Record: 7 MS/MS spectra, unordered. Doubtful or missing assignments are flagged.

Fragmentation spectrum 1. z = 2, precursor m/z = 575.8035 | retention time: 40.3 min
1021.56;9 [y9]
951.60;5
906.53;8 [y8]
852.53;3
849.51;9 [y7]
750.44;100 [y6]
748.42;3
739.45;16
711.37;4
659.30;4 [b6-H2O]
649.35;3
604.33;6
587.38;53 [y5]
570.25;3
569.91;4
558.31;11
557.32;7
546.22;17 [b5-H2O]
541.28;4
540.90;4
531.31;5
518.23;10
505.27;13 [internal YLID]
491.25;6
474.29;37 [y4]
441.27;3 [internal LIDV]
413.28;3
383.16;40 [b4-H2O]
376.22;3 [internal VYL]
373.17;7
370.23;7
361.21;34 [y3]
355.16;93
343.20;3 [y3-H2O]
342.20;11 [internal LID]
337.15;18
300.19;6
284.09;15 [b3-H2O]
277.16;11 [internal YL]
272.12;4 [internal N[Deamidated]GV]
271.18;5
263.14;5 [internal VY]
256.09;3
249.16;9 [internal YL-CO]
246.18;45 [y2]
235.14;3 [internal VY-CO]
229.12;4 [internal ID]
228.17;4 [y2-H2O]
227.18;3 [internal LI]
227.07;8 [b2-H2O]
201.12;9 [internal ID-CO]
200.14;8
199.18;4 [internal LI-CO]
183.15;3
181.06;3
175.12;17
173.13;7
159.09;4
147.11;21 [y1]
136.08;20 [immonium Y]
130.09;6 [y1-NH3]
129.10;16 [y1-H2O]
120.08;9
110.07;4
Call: EN[Deamidated]GVYLIDVK [almost certain]
Mods: deamidation on N2
Calculated monoisotopic mass: 1149.5918 Da
Share of listed intensity explained: 64%
Taxon: Homo sapiens

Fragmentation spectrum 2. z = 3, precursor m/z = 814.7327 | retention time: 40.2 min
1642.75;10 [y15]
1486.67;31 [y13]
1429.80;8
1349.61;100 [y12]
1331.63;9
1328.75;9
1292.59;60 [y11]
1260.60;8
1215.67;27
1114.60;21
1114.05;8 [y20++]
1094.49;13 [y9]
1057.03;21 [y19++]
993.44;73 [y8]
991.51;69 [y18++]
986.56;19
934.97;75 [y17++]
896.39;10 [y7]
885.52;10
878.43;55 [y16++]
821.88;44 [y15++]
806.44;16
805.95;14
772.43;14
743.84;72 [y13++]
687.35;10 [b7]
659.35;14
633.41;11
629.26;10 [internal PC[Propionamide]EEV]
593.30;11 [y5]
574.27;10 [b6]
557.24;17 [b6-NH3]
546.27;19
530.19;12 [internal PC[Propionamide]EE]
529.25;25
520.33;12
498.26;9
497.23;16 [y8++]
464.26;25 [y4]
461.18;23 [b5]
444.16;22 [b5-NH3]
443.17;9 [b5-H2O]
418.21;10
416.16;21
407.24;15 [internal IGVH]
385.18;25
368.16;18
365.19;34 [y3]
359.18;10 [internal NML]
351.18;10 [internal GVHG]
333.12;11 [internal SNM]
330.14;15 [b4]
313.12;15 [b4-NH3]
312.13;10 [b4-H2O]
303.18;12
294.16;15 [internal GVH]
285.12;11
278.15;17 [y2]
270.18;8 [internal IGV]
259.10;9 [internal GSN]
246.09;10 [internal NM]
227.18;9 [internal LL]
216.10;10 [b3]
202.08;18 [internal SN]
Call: AGSNMLLIGVHGPTTPC[Propionamide]EEVSMK [more likely than not]

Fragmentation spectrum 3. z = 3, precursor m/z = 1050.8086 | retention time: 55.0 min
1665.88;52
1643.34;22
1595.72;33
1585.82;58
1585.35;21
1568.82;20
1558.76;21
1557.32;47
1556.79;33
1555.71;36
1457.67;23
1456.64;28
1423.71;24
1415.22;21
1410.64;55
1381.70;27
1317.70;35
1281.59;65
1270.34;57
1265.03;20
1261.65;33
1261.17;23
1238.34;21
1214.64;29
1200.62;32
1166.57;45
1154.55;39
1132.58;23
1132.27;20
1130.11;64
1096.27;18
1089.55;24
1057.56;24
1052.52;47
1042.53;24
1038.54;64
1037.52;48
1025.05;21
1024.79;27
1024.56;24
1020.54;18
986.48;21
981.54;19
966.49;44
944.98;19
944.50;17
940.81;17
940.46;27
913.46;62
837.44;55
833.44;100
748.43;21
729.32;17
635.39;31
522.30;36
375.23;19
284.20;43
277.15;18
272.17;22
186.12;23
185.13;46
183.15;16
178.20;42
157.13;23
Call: unassigned

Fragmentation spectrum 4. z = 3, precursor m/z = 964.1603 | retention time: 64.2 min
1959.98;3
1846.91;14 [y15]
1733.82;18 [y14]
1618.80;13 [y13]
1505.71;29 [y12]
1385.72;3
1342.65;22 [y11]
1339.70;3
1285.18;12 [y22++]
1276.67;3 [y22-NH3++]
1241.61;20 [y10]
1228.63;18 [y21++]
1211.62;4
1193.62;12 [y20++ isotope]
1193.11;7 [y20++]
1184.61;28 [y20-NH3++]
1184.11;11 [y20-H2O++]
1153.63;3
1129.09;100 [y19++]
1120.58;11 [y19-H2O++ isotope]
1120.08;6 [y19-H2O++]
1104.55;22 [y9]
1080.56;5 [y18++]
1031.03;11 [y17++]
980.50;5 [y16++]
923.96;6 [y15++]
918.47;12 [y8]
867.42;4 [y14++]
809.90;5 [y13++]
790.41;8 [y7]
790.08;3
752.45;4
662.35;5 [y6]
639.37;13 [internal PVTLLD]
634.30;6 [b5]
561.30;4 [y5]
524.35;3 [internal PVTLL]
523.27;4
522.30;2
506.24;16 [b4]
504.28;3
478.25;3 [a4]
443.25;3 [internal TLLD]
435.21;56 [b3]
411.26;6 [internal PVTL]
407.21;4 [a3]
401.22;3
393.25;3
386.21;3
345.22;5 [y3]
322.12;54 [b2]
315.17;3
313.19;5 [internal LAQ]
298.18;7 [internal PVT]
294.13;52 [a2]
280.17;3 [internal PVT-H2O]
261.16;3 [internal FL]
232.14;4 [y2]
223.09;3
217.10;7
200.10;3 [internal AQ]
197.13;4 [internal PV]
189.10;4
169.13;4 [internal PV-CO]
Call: C[Propionamide]FLAQPVTLLDIYTHWQQTSELGR [more likely than not]

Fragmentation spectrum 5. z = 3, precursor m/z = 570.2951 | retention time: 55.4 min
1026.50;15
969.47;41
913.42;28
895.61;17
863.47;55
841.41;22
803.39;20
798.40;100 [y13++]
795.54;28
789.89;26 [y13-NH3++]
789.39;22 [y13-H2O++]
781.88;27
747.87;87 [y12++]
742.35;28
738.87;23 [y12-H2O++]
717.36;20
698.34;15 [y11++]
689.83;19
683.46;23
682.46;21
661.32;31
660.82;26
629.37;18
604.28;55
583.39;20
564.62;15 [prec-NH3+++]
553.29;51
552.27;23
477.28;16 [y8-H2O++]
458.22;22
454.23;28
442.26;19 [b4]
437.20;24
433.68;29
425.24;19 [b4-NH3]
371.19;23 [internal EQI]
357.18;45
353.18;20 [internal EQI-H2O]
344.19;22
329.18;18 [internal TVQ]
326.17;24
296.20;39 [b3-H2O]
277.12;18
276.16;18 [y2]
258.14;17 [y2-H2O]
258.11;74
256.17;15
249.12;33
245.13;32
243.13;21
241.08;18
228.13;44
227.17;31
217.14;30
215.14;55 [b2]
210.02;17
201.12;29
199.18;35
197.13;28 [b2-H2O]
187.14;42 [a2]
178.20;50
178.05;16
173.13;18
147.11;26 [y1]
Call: LTVQEEQIVELIEK with a calcium ion in place of two protons (+37.947 Da); the site is not settled [about even]

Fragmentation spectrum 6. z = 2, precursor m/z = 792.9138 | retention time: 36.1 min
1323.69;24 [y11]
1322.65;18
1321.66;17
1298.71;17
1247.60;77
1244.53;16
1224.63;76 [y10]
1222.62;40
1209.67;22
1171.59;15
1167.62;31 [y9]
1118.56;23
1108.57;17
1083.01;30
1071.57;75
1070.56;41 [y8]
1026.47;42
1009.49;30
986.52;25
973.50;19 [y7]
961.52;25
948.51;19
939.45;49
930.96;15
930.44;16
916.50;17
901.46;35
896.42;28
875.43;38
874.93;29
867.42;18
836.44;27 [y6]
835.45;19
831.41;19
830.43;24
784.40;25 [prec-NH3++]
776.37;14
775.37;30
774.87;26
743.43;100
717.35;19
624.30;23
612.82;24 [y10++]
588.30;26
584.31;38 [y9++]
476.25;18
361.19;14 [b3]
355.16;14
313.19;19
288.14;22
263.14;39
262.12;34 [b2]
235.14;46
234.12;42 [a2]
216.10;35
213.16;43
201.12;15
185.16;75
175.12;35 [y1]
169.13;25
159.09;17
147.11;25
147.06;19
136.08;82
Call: NFVGPPHFQVIC[Propionamide]R [more likely than not]

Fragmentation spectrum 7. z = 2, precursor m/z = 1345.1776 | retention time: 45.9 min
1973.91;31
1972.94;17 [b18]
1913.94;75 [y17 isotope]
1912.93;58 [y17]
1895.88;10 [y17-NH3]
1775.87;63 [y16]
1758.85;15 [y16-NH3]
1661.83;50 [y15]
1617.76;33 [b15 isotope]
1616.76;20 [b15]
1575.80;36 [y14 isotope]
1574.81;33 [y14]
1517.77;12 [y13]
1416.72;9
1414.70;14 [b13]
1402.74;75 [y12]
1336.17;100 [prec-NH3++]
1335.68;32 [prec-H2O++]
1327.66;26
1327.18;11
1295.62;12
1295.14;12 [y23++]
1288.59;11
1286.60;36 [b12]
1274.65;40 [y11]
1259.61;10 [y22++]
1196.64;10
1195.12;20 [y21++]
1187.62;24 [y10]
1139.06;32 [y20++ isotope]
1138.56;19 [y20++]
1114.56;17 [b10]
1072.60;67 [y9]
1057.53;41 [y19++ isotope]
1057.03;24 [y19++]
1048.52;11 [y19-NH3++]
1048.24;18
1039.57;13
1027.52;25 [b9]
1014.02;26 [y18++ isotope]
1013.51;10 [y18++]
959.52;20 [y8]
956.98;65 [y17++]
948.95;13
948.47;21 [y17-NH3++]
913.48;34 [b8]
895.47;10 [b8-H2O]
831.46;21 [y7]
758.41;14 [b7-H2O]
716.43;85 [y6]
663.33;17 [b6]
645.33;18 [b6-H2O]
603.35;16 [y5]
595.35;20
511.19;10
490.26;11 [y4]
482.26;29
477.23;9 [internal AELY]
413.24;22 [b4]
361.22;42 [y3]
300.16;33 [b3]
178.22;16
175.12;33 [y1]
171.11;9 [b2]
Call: VAELYSIHNSGDKSDIQDLLESVR isolated at M+1 [almost certain]
Mods: none
Calculated monoisotopic mass: 2687.3402 Da
Share of listed intensity explained: 87%
Taxon: Homo sapiens

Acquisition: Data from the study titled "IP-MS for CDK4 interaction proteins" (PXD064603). organism=Homo sapiens. Flag immunoprecipitation-mass spectrometry was used to find proteins that interact with CDK4, seeking deubiquitinases that control CDK4 stability. HEK-293T cells were transfected with Flag-tagged CDK4 or an empty Flag vector and the anti-Flag pull-downs were compared. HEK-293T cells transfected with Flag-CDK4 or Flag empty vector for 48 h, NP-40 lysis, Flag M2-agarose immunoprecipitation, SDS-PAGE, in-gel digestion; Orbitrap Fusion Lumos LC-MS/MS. Experimental condition: strain: HEK-293T; material: cells; genotype: Flag empty vector; treatment: anti-Flag immunoprecipitation; time: 48 h after transfection; extract: Flag M2-agarose pull-down, SDS-PAGE. The protease here was trypsin. Spectra were acquired by HCD fragmentation; the instrument was Orbitrap Fusion Lumos.